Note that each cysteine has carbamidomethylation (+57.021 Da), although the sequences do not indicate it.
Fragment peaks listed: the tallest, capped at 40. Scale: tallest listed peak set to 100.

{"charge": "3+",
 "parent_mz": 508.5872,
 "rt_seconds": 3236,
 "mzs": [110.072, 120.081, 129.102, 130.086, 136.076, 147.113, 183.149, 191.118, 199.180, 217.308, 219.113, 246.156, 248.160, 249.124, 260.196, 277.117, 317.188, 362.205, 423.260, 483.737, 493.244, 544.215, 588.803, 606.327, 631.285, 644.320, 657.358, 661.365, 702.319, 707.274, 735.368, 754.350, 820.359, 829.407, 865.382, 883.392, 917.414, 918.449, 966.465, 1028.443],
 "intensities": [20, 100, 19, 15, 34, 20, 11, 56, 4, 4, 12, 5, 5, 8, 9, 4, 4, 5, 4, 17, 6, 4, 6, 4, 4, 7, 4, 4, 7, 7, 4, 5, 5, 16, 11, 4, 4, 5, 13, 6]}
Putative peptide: AFEPIHGDAYYIK (confidence 0.99)
Modifications: none
Chemical formula: C73H102N16O20
Monoisotopic mass: 1522.7456 Da
Bond coverage: 8 of 12
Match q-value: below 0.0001
Protein: NAD-dependent succinate-semialdehyde dehydrogenase (IGS65_007430, A0AAX1K196)
Position in protein: 107-119
Taxon: Streptococcus mutans
Order not fixed by the main ion series: A1-F2, P4-I5, G7-D8, A9-Y10
Fragment ions:
147.113: y1
260.196: y2
423.260: y3
657.358: y5
829.407: y7
966.465: y8
483.737: y8^2
588.803: y10^2
219.113: b2
129.102: y1-H2O
130.086: y1-NH3
644.320: y11-H2O^2
191.118: a2
249.124: internal FE-CO
277.117: internal FE
110.072: Imm-H
120.081: Imm-F
136.076: Imm-Y

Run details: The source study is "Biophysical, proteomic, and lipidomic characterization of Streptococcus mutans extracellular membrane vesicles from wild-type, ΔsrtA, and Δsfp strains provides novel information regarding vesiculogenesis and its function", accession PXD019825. The sample was taken from Streptococcus mutans serotype C. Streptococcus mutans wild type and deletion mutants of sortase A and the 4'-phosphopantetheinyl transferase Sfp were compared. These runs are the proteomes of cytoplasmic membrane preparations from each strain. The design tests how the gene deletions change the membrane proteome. Conditions of this sample: material: cytoplasmic membrane; medium: Terleckyj defined medium; genotype: wild type. Peptides were produced with trypsin as the protease. The experiment used Q Exactive HF as its mass spectrometer.